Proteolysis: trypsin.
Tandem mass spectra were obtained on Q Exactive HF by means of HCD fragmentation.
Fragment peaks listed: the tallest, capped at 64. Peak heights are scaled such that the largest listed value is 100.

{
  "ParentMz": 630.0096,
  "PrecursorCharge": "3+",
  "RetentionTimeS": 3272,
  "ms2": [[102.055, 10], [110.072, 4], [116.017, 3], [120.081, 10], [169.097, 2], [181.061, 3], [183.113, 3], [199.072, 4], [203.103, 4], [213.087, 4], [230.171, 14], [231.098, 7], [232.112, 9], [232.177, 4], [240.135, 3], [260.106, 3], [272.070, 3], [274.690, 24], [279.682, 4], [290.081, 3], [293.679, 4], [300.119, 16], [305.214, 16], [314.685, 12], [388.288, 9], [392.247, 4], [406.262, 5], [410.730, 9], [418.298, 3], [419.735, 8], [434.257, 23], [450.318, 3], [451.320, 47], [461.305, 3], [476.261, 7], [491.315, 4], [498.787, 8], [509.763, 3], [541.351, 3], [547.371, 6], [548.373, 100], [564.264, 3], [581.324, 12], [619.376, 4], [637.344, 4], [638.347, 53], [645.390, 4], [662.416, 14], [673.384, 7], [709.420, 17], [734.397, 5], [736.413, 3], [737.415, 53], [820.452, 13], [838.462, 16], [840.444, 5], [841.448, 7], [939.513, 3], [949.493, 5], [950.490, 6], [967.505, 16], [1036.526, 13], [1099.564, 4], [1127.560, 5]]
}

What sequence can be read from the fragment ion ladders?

The precursor, m/z 630.0096 with charge state 3+, has neutral mass 1887.007 Da.

The y ladder begins at 19.018 (water plus a proton) and is read from the C-terminus:
y1 451.320: +432.302 = K(+304.21)
y2 548.373: +97.053 = P
y3 662.416: +114.043 = N
Gap between the last y ion and the whole peptide (MH+): 1225.60 = residues not identified by this step

In the b series, reading runs from the N-terminus and begins at a proton (1.007):
b1 434.257: +433.250 = E with the terminal +304.21
b2 581.324: +147.067 = F
b3 638.347: +57.023 = G
b4 737.415: +99.068 = V
b5 838.462: +101.047 = T
b6 967.505: +129.043 = E

Joining the ladders at b 967.505 and y 662.416: 259.10 = a gap that may be C(+57.02) + V, or M + Q (this step gives no order)

Partial sequence: (tmtpro)-EFGVTE(259.10 Da)NPK(tmtpro).

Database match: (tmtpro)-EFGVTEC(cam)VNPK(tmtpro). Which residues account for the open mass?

259.10 = C(cam)V (calculated 259.099)
Calculated mass 1887.006 Da; observed 1887.007 Da.

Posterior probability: 99%
Peak labels:
mz,ion
548.373,y_2
737.415,b_4
638.347,b_3
451.320,y_1
274.690,y_2++
434.257,b_1
709.420,a_4
967.505,b_6
838.462,b_5
305.214,tag ion
662.416,y_3
820.452,b_5-H2O
581.324,b_2
102.055,imm. E
120.081,imm. F
232.112,C(cam)V-CO internal
231.098,TE internal
406.262,a_1
949.493,b_6-H2O
213.087,TE-H2O internal
203.103,TE-CO internal
645.390,y_3-NH3
939.513,a_6
260.106,C(cam)V internal
290.081,EC(cam) internal
272.070,EC(cam)-H2O internal